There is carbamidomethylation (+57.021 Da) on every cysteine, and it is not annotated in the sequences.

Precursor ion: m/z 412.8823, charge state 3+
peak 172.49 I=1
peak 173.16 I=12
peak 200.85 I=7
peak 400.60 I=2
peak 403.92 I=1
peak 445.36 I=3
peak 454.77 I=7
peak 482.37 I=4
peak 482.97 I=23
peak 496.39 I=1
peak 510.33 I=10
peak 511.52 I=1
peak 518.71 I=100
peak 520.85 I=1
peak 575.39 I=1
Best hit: SIQYVRDNNK [90%]
Elemental formula: C52H85N17O18; Mass error: -0.6 ppm; Bonds covered: 2 of 9; Protein's organism: Trichococcus patagoniensis; Observed mass: 1235.625 Da; Order not fixed by the main ion series: S1-I2, Y4-K10
Explained peaks: {"a2": 173.16, "y7++": 454.77, "y8++": 518.71}

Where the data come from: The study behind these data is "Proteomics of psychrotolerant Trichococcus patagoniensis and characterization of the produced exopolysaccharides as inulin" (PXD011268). Species: Trichococcus patagoniensis. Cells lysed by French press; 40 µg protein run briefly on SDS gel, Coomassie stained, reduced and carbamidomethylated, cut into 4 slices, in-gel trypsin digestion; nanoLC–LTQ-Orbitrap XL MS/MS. Sample conditions: strain: DSM 18806T; material: cells; treatment: growth at 30 °C; extract: French press lysate, in-gel tryptic digest; fraction: gel slice d. Protein cleavage by trypsin. Peptide fragmentation: CID. The fragment scans are low resolution (about ±0.5 m/z).